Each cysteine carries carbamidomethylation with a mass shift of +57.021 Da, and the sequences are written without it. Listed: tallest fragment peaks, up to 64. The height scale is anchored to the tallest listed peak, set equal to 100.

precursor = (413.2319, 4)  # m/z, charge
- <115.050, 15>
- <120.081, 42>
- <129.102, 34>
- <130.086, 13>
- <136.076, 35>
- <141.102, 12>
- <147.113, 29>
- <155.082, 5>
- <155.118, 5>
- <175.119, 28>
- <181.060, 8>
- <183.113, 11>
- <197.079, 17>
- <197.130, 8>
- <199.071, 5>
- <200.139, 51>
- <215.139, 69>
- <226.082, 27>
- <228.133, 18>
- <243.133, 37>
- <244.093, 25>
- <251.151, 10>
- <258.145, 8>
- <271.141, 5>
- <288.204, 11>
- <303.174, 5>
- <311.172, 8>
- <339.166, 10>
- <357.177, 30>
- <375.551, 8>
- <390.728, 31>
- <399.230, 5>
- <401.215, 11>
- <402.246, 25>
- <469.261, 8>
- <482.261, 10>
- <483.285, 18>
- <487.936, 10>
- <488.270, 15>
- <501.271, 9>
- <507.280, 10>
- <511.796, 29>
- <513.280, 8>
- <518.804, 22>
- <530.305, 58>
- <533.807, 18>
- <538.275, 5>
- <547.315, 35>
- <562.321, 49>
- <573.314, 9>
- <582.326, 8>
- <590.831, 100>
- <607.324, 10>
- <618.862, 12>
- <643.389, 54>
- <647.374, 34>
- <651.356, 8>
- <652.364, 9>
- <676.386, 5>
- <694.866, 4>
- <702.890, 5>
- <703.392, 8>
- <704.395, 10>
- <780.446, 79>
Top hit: LENLSAK[+114.0429]HLQNLR (99%)
PTMs: a diglycine remnant of ubiquitin on K7
Molecular formula: C70H120N24O22
Calculated monoisotopic mass: 1648.9009 Da
Error: -1.5 ppm
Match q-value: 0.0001
Protein match: Toll-like receptor 13 (Tlr13, Q6R5N8)
Location: 308-320
Protein's organism: Mus musculus
Residues whose order the peaks leave open: L1-E2
Peak labels: 590.831 (y9(2+)), 780.446 (y6), 215.139 (a2), 530.305 (y4), 643.389 (y5), 200.139 (internal NL-CO), 243.133 (b2), 547.315 (y8(2+)), 647.374 (y10(2+)), 390.728 (y6(2+)), 357.177 (b3), 511.796 (y7(2+)), 175.119 (y1), 226.082 (internal EN-H2O), 402.246 (y3), 244.093 (internal EN), 228.133 (internal NL), 401.215 (internal SAK[+114.0429]), 288.204 (y2), 704.395 (y11(2+)), 339.166 (b3-H2O), 251.151 (internal HL), 513.280 (y4-NH3), 538.275 (internal SAK[+114.0429]H)

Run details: Species sampled: Mus musculus. Digestion protease: trypsin. MS instrument: Q Exactive | fragmentation: HCD.